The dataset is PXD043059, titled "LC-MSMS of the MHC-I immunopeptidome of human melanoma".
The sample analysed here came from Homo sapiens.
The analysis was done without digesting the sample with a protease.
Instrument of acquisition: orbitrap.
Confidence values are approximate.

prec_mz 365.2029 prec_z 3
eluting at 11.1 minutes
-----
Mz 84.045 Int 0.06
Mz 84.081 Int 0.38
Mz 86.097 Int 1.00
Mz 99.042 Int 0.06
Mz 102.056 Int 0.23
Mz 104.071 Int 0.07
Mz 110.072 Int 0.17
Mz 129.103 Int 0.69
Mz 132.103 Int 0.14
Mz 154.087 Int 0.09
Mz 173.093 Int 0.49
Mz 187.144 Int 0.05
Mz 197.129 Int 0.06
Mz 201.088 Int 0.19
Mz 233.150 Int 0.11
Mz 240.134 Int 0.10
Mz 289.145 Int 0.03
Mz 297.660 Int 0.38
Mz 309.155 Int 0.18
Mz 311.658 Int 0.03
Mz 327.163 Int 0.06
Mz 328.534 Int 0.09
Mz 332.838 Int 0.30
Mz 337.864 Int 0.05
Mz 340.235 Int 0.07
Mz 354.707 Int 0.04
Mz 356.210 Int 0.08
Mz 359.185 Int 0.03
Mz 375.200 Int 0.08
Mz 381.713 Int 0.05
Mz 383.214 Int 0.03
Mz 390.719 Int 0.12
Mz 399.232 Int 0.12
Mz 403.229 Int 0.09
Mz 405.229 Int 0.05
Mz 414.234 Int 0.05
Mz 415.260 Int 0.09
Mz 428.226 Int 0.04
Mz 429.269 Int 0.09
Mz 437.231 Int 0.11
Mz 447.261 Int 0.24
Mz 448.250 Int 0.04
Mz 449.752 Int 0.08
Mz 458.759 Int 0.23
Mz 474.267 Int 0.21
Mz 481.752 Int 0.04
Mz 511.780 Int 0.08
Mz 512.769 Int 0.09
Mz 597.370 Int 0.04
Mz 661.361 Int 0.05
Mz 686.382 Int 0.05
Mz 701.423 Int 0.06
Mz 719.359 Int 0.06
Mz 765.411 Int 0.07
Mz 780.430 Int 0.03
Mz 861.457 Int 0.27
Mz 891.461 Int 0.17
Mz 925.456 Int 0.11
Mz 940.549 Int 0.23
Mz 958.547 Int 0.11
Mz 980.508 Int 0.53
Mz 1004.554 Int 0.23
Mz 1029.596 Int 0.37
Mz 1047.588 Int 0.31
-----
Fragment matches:
132.103  y1
233.150  y2
765.411  y6
383.214  y6 2+
447.261  y7 2+
511.780  y8 2+
201.088  b2
861.457  b7
481.752  b8 2+
701.423  y6-CH4SO
415.260  y7-CH4SO 2+
1004.554  y8-H2O
173.093  a2
84.045  immonium E-H2O
84.081  immonium K-NH3
86.097  immonium L/I
102.056  immonium E
Putative IDs:
#1 AEKKEM[Oxidation]KTI	firm, 99%
Modifications: oxidation on M6
Precursor mass error: +1.8 ppm
Explained intensity: 38%
Backbone bonds with an ion: 5 of 8
Neutral mass: 1092.587 Da
Stretches of unproven order: K4-K7